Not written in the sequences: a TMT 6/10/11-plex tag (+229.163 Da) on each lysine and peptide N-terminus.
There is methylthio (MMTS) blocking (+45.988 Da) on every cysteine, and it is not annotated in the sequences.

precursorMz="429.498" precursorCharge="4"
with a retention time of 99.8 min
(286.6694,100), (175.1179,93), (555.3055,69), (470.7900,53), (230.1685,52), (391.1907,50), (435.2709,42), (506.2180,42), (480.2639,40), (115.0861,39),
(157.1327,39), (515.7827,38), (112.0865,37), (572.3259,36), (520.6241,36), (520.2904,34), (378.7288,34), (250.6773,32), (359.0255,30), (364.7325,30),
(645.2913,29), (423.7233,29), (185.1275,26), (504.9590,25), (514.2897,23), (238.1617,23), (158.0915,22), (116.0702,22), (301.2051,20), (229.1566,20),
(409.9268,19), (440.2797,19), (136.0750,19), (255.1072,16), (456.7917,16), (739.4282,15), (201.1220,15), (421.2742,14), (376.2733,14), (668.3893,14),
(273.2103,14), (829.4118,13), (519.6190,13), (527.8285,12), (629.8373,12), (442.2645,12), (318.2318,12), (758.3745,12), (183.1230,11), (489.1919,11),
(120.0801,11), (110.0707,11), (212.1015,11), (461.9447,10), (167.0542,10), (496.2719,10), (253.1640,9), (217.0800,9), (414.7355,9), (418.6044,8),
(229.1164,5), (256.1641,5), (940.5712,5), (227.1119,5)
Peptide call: ARDLALAIRDSER
How sure: 99%
Other possibilities: n/a
PTMs: only the fixed ones
Molecular formula: C69[13C]4H128N23[15N]O23
Monoisotopic mass: 1713.9689 Da
Bonds covered: 10 of 12
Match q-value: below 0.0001
Observed mass: 1713.963 Da
Order not shown by the fragments: I8-R9, S11-E12
Peaks accounted for: {"112.0865": "immonium R-17", "157.1327": "int(LA-28)", "158.0915": "y1-17", "175.1179": "y1", "185.1275": "int(LA)", "201.1220": "int(DL-28)", "217.0800": "int(SE)", "229.1164": "int(DL)", "229.1566": "b2^2", "230.1685": "cleaved tag", "256.1641": "int(ALA)", "273.2103": "a1", "286.6694": "b3^2", "301.2051": "b1", "378.7288": "b5^2", "391.1907": "y3", "423.7233": "y7^2", "435.2709": "b6^2", "440.2797": "b2-17", "442.2645": "b10^3", "470.7900": "b7^2", "480.2639": "y8^2", "489.1919": "y4-17", "506.2180": "y4", "514.2897": "b12^3", "515.7827": "y9^2", "555.3055": "b3-17", "572.3259": "b3", "629.8373": "y11^2", "645.2913": "y5-17", "668.3893": "b4-17", "739.4282": "b5-17", "758.3745": "y6-17", "829.4118": "y7-17", "940.5712": "b7"}

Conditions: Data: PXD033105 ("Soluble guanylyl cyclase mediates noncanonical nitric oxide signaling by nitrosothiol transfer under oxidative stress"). Species in the dataset: Mus musculus and Rattus norvegicus. The proteins were cleaved with trypsin. Spectra were acquired on Q Exactive HF.